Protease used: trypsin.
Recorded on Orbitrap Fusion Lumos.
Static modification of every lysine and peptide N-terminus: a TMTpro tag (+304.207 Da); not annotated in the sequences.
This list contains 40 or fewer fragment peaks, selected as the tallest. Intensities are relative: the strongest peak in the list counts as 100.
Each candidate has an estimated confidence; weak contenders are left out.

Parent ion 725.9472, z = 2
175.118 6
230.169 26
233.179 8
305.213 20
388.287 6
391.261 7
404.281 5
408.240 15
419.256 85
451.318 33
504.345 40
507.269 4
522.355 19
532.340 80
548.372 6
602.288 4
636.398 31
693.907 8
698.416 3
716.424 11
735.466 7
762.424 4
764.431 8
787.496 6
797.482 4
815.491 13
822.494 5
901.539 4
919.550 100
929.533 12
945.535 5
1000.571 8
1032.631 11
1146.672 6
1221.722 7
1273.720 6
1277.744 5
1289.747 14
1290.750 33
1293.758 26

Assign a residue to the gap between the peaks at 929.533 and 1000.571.
Subtraction gives 71.038, which matches the residue mass of alanine (A) (71.037).

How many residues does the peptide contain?
Number of residues: 8.

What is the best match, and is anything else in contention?
NIPSVNAK
Conf.: very strong
Alternative assignments: n/a

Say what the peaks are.
919.550 y6, 419.256 b1, 532.340 b2, 504.345 a2, 451.318 y1, 636.398 y3, 305.213 intact tag, 522.355 y2, 815.491 b5, 929.533 b6, 1032.631 y7, 716.424 b4, 1000.571 b7, 735.466 y4, 391.261 a1, 787.496 a5, 822.494 y5, 797.482 b5-H2O, 901.539 y6-H2O, 698.416 b4-H2O